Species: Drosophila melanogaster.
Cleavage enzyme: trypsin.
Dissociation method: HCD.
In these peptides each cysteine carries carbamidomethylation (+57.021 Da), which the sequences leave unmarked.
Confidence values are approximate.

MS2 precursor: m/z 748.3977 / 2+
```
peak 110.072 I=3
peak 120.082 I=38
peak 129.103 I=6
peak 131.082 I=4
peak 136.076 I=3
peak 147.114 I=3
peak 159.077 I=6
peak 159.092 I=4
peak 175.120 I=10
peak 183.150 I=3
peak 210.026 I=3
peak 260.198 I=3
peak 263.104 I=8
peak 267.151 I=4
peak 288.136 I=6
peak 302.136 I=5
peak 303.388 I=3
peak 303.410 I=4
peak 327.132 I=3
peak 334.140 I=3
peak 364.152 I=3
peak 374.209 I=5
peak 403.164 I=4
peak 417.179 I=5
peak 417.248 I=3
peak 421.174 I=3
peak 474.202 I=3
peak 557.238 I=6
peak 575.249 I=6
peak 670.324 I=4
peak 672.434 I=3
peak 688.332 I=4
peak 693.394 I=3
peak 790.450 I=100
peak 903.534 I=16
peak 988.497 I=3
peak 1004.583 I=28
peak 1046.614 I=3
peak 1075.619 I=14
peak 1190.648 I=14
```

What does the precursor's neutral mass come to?
Result 1494.781 Da; calc: (m/z − 1.00728) × 2.

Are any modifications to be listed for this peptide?
No reportable modification.

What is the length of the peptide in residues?
Peptide length = 13 residues.

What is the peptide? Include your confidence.
GTFDATIPYLLER - 99%

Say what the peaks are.
  120.08 immonium F
  131.08 a(2)
  136.08 immonium Y
  159.08 b(2)
  175.12 y(1)
  263.10 FD internal
  288.14 b(3)-H2O
  334.14 FDA internal
  364.15 TFD internal
  374.21 IPY internal
  403.16 b(4)-H2O
  417.25 y(3)
  421.17 b(4)
  474.20 b(5)-H2O
  575.25 b(6)-H2O
  688.33 b(7)-H2O
  693.39 y(5)
  790.45 y(6)
  903.53 y(7)
  1004.58 y(8)
  1075.62 y(9)
  1190.65 y(10)